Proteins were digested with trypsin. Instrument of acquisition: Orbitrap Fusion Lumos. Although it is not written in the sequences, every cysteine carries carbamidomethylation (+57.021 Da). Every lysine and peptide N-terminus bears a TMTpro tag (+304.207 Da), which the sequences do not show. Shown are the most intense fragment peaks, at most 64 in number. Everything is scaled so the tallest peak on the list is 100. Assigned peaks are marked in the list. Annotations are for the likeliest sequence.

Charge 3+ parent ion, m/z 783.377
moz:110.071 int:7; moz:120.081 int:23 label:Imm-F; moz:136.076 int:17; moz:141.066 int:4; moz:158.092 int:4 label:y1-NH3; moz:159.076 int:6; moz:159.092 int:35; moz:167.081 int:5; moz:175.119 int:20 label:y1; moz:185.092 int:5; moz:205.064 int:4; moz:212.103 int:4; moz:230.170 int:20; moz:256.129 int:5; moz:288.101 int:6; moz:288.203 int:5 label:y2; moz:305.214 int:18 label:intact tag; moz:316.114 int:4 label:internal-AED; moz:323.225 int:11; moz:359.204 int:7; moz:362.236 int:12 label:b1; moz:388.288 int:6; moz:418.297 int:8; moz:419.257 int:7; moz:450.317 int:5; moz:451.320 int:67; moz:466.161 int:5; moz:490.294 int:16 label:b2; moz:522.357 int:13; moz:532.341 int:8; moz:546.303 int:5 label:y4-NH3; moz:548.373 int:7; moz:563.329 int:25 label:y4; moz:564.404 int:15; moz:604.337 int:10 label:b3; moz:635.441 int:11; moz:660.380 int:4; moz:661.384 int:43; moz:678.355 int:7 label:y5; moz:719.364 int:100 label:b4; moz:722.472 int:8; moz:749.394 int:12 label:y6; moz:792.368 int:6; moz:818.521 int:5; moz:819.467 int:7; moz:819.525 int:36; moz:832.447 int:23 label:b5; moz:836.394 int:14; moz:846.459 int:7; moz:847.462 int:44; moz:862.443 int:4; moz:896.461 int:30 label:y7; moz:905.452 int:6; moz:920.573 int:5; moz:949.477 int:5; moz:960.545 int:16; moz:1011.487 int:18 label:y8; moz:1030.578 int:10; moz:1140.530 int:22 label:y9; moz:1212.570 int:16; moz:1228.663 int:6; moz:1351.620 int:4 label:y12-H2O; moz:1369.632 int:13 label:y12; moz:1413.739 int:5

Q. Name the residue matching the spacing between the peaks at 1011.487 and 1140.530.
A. The observed gap, 129.043, agrees with the residue mass of glutamate (E), 129.043.

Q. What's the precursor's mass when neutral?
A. From (m/z − 1.00728) × 3 we get 2347.109 Da.

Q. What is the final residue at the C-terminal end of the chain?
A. R (arginine).

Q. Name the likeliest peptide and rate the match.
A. GQNDLM[+15.9949]GTAEDFADQFLR
Confidence: almost certain
Not ruled out: none in contention

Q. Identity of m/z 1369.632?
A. The ion y12 accounts for m/z 1369.632: the last 12 residues (GTAEDFADQFLR), charge 1+.

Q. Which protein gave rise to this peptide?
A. Surfeit locus protein 4 (Surf4, Q64310), residues 2 to 19.

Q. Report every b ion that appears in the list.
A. b1, b2, b3, b4 and b5.

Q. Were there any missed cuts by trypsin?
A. Count: 0.